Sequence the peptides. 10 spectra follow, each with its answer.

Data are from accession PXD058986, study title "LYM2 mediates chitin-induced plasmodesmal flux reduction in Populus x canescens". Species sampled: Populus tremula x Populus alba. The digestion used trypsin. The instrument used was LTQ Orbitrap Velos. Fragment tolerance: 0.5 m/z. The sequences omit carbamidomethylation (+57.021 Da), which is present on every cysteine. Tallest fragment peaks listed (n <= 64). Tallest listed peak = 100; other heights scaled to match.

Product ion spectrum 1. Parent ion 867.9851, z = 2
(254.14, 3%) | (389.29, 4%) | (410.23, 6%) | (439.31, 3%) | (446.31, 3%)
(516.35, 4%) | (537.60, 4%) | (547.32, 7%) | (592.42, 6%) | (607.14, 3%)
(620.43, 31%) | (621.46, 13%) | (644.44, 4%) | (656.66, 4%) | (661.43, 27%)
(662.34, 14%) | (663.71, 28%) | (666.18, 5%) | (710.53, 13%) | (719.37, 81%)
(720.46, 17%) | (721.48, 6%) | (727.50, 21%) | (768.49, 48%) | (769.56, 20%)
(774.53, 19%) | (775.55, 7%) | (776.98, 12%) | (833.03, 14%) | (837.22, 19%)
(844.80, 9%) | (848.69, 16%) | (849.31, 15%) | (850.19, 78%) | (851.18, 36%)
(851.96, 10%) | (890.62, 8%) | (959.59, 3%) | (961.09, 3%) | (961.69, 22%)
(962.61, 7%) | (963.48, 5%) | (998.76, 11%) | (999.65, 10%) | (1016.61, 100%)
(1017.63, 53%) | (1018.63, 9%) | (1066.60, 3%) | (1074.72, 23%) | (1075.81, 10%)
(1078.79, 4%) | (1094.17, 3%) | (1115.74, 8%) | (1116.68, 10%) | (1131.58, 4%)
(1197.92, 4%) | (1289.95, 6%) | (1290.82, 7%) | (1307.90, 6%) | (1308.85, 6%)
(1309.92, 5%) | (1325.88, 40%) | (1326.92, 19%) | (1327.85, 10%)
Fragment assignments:
y3 +LEK 389.29
y4 +G 446.31
y5 +T 547.32
y6 +N 661.43
y7 +L 774.53
y9 +EI 1016.61
y10 +V 1115.74
y12 +PL 1325.88
y12^2 663.71
y13^2 +Q 727.50
y14^2 +V 776.98
b4 410.23
b6 +PL 620.43
b7 +V 719.37
b9 +EI 961.69
b10 +L 1074.72
y6-17 644.44
y12-18 1307.90
y12-17 1308.85
a3 254.14
a6 592.42
b6+i 621.46
y6+i 662.34
b7+i 720.46
y7+i 775.55
b9+i 962.61
y9+i 1017.63
b10+i 1075.81
y12-17+i 1309.92
y12+i 1326.92
Possible sequences:
* [Gln->pyro-Glu]-QAVQPLVEILNTGLEK: 99%

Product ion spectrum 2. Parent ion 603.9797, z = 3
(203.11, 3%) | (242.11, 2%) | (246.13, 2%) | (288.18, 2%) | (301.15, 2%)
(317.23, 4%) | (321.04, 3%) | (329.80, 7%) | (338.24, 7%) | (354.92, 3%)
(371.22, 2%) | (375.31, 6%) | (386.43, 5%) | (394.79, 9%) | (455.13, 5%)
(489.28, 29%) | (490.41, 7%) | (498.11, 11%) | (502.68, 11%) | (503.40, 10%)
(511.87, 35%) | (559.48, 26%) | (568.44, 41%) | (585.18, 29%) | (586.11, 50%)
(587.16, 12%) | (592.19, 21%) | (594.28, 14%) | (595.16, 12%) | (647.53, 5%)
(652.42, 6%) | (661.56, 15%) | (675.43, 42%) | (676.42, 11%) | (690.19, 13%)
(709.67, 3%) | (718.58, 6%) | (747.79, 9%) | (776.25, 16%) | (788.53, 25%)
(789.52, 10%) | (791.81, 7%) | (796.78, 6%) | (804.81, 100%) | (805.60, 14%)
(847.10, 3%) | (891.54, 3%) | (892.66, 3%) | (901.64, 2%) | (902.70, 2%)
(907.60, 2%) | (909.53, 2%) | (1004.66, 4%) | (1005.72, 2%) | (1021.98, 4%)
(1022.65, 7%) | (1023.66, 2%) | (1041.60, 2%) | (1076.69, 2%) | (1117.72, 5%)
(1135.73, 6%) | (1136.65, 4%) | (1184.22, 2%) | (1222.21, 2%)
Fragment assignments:
y2 +IR 288.18
y3 +S 375.31
y4 +N 489.28
y5 +W 675.43
y5^2 338.24
y6 +L 788.53
y6^2 394.79
y11^2 690.19
y12^2 +D 747.79
y13^2 +G 776.25
y14^2 +G 804.81
b2 +DS 203.11
b4 +GG 317.23
b9 909.53
b10 +L 1022.65
b10^2 511.87
b11 +L 1135.73
b11^2 568.44
b12^2 +W 661.56
b13^2 +N 718.58
b9-18 891.54
b11-18 1117.72
b11-18^2 559.48
b12-18^2 652.42
y4+i 490.41
y5+i 676.42
y6+i 789.52
b10+i 1023.66
b11+i 1136.65
Possible sequences:
* DSGGDLNHLLLWNSIR: 99%

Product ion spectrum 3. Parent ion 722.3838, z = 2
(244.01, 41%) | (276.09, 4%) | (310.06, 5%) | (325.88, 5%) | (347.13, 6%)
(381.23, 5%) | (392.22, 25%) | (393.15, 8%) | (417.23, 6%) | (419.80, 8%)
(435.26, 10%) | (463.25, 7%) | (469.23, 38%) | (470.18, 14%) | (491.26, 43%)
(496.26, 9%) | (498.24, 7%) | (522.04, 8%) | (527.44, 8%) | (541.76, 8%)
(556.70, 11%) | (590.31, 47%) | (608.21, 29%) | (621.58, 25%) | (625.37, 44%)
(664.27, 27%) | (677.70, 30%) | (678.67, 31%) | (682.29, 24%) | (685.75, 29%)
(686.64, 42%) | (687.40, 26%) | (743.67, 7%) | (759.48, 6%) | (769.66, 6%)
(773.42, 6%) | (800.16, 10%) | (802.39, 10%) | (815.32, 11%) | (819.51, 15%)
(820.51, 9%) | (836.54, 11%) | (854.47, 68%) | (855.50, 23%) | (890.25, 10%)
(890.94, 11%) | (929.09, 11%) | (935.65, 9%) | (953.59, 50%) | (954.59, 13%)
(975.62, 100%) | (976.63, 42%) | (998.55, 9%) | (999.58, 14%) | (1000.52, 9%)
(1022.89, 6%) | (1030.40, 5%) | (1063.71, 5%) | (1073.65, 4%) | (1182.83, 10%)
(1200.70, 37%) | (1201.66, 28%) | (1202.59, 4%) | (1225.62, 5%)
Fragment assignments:
y2 +PQ 244.01
y4 +PQ 469.23
y5 +R 625.37
y7 +QT 854.47
y8 +V 953.59
b3 +DIY 392.22
b4 +V 491.26
b5 +V 590.31
b7 +QT 819.51
b8 +R 975.62
b10 +PQ 1200.70
y7-18 836.54
b7-17 802.39
a4 463.25
b3+i 393.15
y4+i 470.18
b7+i 820.51
y7+i 855.50
y8+i 954.59
b8+i 976.63
b10+i 1201.66
Possible sequences:
* DIYVVQTRPQPQ: 99%

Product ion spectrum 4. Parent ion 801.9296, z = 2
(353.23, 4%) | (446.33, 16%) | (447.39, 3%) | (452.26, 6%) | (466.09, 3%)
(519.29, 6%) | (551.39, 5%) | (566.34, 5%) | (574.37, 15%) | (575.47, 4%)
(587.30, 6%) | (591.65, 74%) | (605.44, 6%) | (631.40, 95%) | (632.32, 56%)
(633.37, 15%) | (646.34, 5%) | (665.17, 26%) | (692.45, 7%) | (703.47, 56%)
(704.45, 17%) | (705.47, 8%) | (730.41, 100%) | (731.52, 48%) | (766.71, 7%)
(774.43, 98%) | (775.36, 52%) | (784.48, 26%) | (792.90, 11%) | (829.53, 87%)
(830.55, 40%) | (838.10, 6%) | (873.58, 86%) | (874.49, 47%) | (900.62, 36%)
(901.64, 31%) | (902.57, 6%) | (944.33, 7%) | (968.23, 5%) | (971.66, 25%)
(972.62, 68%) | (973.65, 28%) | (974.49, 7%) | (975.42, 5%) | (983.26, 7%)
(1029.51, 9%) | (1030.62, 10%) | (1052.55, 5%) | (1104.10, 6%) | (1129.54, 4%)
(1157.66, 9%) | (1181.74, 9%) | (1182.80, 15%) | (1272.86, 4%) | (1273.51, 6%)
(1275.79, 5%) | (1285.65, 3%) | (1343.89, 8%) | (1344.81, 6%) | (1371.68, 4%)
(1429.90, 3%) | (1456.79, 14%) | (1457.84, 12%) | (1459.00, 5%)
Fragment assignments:
y4 446.33
y5 +Q 574.37
y6 +G 631.40
y7 +V 730.41
y8 +V 829.53
y9 +A 900.62
y10 +A 971.66
y12 +PL 1181.74
y12^2 591.65
y13^2 +F 665.17
b4 519.29
b6 +LA 703.47
b7 +A 774.43
b8 +V 873.58
b9 +V 972.62
b10 +G 1029.51
b11 +Q 1157.66
b14 +DAI 1456.79
p-18^2 792.90
y4+i 447.39
y5+i 575.47
b6+i 704.45
y7+i 731.52
b7+i 775.36
y8+i 830.55
b8+i 874.49
b9+i 973.65
b14+i 1457.84
Possible sequences:
* [Gln->pyro-Glu]-QYFPLAAVVGQDAIK: 99%

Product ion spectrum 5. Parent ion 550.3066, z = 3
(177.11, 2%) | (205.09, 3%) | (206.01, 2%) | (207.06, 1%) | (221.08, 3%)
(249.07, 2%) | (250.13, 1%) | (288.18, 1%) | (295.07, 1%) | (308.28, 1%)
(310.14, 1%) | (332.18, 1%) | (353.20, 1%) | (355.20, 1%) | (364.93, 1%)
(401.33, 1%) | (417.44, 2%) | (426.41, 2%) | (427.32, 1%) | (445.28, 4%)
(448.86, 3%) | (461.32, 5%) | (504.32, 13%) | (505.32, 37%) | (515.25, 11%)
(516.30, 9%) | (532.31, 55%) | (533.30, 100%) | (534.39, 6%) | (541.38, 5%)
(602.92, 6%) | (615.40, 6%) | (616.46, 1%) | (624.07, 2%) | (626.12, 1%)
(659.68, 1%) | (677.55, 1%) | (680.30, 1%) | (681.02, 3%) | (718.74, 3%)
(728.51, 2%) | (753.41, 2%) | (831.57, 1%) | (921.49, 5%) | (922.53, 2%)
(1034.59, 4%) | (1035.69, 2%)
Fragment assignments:
y4 445.28
y5 +A 516.30
y6 +V 615.40
y9^2 +PAL 448.86
b6 533.30
b8 +GY 753.41
b10 +PA 921.49
b10^2 461.32
b11 +L 1034.59
b13^2 +VA 602.92
b6-18 515.25
a6 505.32
b6+i 534.39
y6+i 616.46
b10+i 922.53
b11+i 1035.69
Possible sequences:
* VGVGGYGYPALVALNAK: 90%

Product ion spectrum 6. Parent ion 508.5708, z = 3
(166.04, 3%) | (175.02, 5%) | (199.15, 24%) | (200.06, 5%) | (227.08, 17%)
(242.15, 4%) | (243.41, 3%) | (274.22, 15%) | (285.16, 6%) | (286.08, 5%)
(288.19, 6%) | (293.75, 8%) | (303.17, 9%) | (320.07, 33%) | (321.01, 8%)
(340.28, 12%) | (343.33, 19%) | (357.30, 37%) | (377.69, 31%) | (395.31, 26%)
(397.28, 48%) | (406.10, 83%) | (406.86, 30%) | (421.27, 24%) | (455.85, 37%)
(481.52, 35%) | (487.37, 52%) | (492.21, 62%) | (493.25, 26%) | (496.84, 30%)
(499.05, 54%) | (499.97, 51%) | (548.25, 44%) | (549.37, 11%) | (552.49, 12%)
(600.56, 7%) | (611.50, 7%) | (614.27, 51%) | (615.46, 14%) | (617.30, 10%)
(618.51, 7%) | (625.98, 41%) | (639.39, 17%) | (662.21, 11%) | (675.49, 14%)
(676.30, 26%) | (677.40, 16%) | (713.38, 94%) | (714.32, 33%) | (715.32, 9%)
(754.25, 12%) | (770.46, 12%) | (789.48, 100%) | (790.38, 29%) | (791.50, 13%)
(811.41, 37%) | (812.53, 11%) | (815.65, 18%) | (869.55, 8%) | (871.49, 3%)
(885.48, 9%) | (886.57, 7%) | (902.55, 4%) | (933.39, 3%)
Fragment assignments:
y1 +R 175.02
y2 +V 274.22
y3 +M[Oxidation] 421.27
y4 +A 492.21
y5 +M[Oxidation] 639.39
y6 +D 754.25
y6^2 377.69
y7 +G 811.41
y7^2 406.10
y8^2 +V 455.85
b2 +FH 285.16
b5 +SEI 614.27
b6 +V 713.38
b6^2 357.30
b7 +G 770.46
b8 +D 885.48
b10^2 +M[Oxidation]A 552.49
b11^2 +M[Oxidation] 625.98
b12^2 +V 675.49
y11-18^2 611.50
y4+i 493.25
b5+i 615.46
b6+i 714.32
y7+i 812.53
Possible sequences:
* FHSEIVGDM[Oxidation]AM[Oxidation]VR: 99%

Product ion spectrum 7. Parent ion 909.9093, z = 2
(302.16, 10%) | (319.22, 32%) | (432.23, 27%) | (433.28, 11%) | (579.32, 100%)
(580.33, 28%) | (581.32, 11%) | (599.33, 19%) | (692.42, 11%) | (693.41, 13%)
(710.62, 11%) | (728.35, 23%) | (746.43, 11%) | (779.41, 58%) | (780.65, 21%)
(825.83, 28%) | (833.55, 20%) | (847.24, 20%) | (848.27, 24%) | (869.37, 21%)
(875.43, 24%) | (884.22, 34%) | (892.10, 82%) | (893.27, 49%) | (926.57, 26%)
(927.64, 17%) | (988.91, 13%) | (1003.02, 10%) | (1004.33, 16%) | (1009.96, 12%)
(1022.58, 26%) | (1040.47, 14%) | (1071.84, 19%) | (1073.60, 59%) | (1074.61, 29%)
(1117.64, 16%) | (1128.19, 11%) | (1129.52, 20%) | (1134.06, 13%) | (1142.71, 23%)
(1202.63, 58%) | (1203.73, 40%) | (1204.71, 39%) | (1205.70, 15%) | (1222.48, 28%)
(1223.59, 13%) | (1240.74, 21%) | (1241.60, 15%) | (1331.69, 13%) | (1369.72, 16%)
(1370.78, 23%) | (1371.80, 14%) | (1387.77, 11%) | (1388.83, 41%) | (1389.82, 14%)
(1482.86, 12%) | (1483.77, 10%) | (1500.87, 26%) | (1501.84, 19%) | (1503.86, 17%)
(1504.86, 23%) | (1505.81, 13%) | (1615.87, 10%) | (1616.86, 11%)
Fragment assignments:
y3 +DGK 319.22
y4 +I 432.23
y5 +F 579.32
y6 +L 692.42
y7 +S 779.41
y8 +M[Oxidation] 926.57
y9 +F 1073.60
y10 +E 1202.63
y11 +E 1331.69
y12 +G 1388.83
y13 +D 1503.86
b7 746.43
b9 +FM[Oxidation] 1040.47
b11 +SL 1240.74
b12 +F 1387.77
b13 +I 1500.87
b14 +D 1615.87
y3-17 302.16
b6-18 599.33
b7-18 728.35
b8-18 875.43
b9-18 1022.58
b11-18 1222.48
b12-18 1369.72
y4+i 433.28
y5+i 580.33
y8+i 927.64
y9+i 1074.61
y10+i 1203.73
b11-18+i 1223.59
b11+i 1241.60
y12+i 1389.82
b13+i 1501.84
b14+i 1616.86
Possible sequences:
* ESVDGEEFM[Oxidation]SLFIDGK: 99%

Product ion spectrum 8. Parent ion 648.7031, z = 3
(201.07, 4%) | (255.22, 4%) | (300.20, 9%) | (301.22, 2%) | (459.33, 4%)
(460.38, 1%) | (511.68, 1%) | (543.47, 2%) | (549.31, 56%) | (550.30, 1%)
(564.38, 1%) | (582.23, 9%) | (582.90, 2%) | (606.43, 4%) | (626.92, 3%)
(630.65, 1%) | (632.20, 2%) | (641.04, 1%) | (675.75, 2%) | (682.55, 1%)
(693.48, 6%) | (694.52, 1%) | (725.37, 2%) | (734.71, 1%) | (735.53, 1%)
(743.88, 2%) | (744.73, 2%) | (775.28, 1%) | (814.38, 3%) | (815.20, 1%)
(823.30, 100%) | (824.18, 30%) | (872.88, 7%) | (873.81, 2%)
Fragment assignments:
y4 459.33
y5 +F 606.43
y6 +S 693.48
y12^2 632.20
y16^2 823.30
y16^3 549.31
y17^2 +V 872.88
y17^3 582.23
b2 +SL 201.07
b3 +V 300.20
y4+i 460.38
y6+i 694.52
Possible sequences:
* SLVPVVSKPSSGLSFGNIR: 90%

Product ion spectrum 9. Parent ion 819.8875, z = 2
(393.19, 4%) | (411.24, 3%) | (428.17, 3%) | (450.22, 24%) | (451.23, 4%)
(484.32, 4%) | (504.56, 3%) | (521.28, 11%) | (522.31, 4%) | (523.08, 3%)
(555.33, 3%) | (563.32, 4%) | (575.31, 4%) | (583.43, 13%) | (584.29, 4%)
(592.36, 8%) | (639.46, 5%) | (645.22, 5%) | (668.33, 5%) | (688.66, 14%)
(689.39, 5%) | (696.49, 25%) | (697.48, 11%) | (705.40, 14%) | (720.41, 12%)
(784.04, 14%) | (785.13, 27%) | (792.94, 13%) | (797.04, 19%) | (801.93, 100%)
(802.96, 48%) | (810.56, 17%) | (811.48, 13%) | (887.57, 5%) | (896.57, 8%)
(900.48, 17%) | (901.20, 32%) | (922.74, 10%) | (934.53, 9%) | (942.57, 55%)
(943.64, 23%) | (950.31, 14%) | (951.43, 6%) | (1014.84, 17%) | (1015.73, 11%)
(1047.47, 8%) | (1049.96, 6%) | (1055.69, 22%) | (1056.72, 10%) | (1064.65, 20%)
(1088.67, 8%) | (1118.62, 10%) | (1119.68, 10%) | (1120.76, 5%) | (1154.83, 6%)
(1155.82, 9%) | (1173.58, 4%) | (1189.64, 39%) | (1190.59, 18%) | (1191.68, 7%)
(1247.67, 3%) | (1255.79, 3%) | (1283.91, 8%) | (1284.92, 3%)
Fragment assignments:
y3 +PNY 393.19
y4 +G 450.22
y5 +A 521.28
y6 +A 592.36
y7 +L 705.40
b5 563.32
b8 +EEI 934.53
b9 +L 1047.47
b10 +A 1118.62
b11 +A 1189.64
y6-17 575.31
y4+i 451.23
y5+i 522.31
b11+i 1190.59
Possible sequences:
* NSM[Oxidation]LTEEILAAGPNY: 90%

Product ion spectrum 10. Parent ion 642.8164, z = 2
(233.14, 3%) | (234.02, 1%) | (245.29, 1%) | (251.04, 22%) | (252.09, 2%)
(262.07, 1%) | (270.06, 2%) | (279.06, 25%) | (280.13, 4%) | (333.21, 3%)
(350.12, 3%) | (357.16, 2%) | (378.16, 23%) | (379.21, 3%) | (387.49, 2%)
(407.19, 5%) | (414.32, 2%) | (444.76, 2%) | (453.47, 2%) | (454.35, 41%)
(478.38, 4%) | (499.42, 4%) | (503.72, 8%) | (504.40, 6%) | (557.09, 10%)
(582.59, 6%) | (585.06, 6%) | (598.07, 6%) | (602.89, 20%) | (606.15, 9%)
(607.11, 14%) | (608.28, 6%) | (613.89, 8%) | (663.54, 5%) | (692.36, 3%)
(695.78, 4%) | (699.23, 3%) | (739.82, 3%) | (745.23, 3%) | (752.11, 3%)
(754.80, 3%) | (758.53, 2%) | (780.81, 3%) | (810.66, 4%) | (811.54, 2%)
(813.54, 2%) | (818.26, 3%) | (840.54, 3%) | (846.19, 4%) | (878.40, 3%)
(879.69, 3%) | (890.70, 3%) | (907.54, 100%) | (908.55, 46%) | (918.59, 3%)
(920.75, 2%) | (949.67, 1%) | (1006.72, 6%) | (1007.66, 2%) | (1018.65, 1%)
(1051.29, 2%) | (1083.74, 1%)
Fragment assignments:
y3 +PYK 407.19
y4 +A 478.38
y6 +AN 663.54
y7 +F 810.66
y8 +P 907.54
y8^2 454.35
y9 +V 1006.72
y9^2 503.72
b2 +DY 279.06
b3 +V 378.16
b8 878.40
a2 251.04
a3 350.12
b3+i 379.21
y7+i 811.54
y8+i 908.55
y9+i 1007.66
Possible sequences:
* DYVPFANAPYK: 99%